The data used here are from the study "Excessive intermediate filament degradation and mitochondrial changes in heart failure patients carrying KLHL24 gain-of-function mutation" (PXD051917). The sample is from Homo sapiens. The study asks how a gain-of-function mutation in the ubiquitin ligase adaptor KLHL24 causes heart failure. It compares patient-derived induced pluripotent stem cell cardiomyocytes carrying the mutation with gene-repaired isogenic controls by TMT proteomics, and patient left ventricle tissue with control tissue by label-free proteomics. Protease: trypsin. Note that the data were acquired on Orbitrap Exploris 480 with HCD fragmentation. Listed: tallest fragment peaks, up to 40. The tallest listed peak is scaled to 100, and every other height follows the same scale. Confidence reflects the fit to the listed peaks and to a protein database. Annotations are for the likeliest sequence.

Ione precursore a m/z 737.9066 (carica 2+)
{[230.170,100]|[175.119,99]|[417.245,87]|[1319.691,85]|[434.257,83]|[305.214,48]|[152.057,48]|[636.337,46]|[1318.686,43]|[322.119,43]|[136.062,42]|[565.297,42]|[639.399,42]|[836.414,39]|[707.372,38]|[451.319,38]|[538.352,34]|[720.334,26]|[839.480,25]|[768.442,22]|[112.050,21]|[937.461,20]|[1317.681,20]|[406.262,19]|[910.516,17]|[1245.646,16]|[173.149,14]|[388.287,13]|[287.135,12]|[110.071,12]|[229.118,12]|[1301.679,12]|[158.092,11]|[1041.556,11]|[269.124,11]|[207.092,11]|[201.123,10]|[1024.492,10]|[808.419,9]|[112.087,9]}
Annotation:
451.319: y1 +K(tmtpro)
538.352: y2 +S
639.399: y3 +T
768.442: y4 +E
839.480: y5 +A
910.516: y6 +A
1041.556: y7 +M
434.257: b1 +(tmtpro)-E
565.297: b2 +M
636.337: b3 +A
707.372: b4 +A
836.414: b5 +E
937.461: b6 +T
1024.492: b7 +S
406.262: a1
808.419: a5
305.214: cleaved tag
Candidate peptides:
  (tmtpro)-EMAAETSK(tmtpro) (confidence 99%)
Modified residues: a TMTpro tag on the N-terminus and a TMTpro tag on K8 | Chemical formula: C50[13C]14H109N11[15N]4O21S | Theoretical neutral mass: 1473.7994 Da | Matched intensity: 42% | Bond coverage: 7 of 7